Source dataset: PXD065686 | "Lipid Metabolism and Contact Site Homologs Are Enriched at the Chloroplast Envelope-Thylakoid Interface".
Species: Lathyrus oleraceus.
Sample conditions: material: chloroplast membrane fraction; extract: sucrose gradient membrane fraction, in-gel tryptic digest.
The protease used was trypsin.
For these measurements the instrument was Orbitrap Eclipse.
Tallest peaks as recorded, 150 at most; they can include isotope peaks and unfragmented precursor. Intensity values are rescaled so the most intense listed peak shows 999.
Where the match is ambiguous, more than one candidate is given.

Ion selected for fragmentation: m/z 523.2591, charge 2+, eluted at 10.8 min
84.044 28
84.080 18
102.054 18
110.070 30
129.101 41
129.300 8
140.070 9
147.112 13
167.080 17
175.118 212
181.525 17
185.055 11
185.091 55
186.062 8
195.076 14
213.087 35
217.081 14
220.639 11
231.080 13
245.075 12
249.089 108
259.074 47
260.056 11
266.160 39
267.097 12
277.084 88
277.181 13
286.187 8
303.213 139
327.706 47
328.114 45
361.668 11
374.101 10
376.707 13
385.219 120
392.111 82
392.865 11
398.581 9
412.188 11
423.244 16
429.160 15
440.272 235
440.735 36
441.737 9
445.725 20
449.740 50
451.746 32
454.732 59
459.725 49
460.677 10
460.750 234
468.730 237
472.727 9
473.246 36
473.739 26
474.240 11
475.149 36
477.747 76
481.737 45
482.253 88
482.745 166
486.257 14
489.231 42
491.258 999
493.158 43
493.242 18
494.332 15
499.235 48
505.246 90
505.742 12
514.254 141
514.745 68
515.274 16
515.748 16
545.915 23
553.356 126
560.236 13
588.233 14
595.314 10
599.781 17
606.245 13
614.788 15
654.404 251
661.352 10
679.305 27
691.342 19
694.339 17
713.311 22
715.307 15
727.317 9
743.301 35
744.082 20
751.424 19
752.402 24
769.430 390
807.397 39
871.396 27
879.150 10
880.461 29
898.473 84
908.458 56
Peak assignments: 491.26: precursor-CH4SO++, 769.43: y6, 654.40: y5, 440.27: y3, 175.12: y1, 514.25: precursor-H2O++, 303.21: y2, 553.36: y4, 385.22: y6++, 249.09: a2, 277.08: b2, 898.47: y7, 392.11: b3, 514.75: precursor-NH3++, 449.74: y7++, 259.07: b2-H2O, 327.71: y5++, 328.11: b3-CH4SO, 493.16: b4, 266.16: HK internal, 807.40: b7-CH4SO, 475.15: b4-H2O, 440.74: y7-H2O++, 213.09: b2-CH4SO, 743.30: b6, 110.07: immonium H, 880.46: y7-H2O, 84.04: immonium E-H2O, 871.40: b7, 679.31: b6-CH4SO, 752.40: y6-NH3, 751.42: y6-H2O, 102.05: immonium E, 84.08: immonium K-NH3, 423.24: y3-NH3, 715.31: a6, 429.16: b4-CH4SO, 588.23: b5-H2O, 217.08: DT internal, 376.71: y6-NH3++, 606.25: b5, 277.18: y4++, 245.08: ED internal, 374.10: b3-H2O, 286.19: y2-NH3
Interpretation: M(+15.99)EDTLHKR [almost certain, 99%]
PTMs: oxidation on M1
Calculated monoisotopic mass: 1044.5022 Da
Mass error: +1.4 ppm
Share of listed intensity explained: 67%
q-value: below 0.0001
Precursor neutral mass: 1044.504 Da